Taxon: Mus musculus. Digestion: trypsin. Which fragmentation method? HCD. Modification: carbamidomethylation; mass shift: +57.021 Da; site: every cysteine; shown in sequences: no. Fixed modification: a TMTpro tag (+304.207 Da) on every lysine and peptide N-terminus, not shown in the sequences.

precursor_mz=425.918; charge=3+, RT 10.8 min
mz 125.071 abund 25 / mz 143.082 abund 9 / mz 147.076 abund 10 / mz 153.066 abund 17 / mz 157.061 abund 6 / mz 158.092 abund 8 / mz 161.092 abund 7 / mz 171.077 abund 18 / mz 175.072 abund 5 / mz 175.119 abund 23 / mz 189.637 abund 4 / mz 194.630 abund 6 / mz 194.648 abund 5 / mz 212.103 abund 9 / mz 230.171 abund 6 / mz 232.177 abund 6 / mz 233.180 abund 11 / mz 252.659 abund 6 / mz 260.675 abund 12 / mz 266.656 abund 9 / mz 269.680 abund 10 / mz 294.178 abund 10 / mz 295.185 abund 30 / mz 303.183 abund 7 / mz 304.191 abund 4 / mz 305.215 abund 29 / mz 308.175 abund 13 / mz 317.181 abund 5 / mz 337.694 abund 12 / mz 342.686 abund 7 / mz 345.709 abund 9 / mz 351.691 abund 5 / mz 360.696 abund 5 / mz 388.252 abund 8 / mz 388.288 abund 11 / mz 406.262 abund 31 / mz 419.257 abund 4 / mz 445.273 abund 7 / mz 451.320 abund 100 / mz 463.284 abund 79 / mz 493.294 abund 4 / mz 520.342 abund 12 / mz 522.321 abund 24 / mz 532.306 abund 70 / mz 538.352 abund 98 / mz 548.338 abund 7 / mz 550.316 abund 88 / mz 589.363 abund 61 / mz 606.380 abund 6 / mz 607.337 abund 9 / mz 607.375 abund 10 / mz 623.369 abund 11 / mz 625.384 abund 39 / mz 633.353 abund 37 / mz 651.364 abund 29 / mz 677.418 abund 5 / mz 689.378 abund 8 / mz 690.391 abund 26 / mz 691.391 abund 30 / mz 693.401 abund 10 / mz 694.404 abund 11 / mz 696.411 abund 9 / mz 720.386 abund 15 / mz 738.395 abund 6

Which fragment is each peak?
int. SS-CO: 147.076
int. SS-H2O: 157.061
int. SS: 175.072
y2-H2O++: 260.675
y2++: 269.680
y3-H2O++: 304.191
tag ion: 305.215
b1: 406.262
b2-H2O: 445.273
y1: 451.320
b2: 463.284
y2-H2O: 520.342
a3: 522.321
b3-H2O: 532.306
y2: 538.352
b3: 550.316
y3-H2O: 607.375
a4: 623.369
y3: 625.384
b4-H2O: 633.353
b4: 651.364
b5-H2O: 720.386
b5: 738.395

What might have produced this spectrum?
TGSTSSK
Probability correct: 98%
Next best: none close

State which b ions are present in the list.
b1, b2, b3, b4 and b5.

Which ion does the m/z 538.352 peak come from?
The ion at m/z 538.352 is y2, corresponding to the last 2 residues (SK), charge 1+.

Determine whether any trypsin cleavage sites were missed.
Count: 0.

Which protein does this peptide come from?
E3 ubiquitin-protein ligase UBR4 (Ubr4, A2AN08), residues 360 to 366; number of other genes with the same peptide: 1.